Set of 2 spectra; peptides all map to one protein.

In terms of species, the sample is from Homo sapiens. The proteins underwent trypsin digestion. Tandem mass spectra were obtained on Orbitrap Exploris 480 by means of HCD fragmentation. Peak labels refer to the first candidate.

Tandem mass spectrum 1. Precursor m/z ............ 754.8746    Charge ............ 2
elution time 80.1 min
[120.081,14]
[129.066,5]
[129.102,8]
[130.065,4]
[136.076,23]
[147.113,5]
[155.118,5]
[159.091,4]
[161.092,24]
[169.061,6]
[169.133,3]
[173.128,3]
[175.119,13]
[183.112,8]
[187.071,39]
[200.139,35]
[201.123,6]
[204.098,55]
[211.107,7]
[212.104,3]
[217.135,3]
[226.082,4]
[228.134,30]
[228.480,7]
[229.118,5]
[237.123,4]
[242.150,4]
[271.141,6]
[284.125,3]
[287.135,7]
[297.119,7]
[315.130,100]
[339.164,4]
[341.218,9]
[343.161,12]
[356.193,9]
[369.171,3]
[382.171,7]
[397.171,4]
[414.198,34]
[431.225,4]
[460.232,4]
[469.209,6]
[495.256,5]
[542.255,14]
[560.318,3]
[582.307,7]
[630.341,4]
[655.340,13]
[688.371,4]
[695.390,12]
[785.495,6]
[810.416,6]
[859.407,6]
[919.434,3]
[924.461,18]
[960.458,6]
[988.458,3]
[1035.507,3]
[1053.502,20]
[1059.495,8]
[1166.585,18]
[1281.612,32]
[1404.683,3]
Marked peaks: {"y1": 175.119, "y4": 582.307, "y5": 695.390, "y6": 810.416, "y7": 924.461, "y8": 1053.502, "y9": 1166.585, "y10": 1281.612, "b2": 228.134, "b3": 343.161, "b2-17": 211.107, "a2": 200.139, "imm. Y": 136.076}
Candidate sequences:
* NLDLENDILYMR (confident, 99%)

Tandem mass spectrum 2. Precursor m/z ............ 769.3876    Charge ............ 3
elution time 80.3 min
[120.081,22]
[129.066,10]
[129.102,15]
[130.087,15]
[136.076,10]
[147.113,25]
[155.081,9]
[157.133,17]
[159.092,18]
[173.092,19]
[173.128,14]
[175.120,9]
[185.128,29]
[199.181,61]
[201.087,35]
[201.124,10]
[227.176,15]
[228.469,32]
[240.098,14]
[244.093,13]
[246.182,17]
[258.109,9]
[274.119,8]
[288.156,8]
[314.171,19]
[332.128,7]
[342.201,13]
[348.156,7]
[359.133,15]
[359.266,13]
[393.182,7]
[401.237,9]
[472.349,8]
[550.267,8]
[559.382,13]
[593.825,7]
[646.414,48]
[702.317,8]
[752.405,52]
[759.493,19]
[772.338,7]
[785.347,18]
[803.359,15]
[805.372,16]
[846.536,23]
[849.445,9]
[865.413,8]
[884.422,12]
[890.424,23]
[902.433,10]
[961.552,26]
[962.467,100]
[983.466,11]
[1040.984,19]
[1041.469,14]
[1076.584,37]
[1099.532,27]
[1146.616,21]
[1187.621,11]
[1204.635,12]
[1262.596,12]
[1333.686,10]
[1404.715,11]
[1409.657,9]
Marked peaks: {"y1": 147.113, "y2": 246.182, "y3": 359.266, "y4": 472.349, "y5": 559.382, "y6": 646.414, "y7": 759.493, "y8": 846.536, "y9": 961.552, "y10": 1076.584, "y11": 1204.635, "y12": 1333.686, "y13": 1404.715, "y14^2": 752.405, "b2": 185.128, "b3": 314.171, "b6": 702.317, "b7": 803.359, "b8": 902.433, "y1-18": 129.102, "y1-17": 130.087, "y11-17": 1187.621, "y11-18^2": 593.825, "b7-18": 785.347, "b8-18": 884.422, "a2": 157.133, "internal AE-28": 173.092, "internal TV-28": 173.128, "internal LL-28": 199.181, "internal AE": 201.087, "internal TV": 201.124, "internal LL": 227.176, "internal EQ-18": 240.098, "internal QD": 244.093, "internal EQ": 258.109, "internal SLS": 288.156, "internal AEM": 332.128, "internal LSSL": 401.237}
Candidate sequences:
* LAEMEQTVAEQDDSLSSLLVK (confident, 99%)

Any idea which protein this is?
Centrosomal protein of 290 kDa (CEP290, O15078).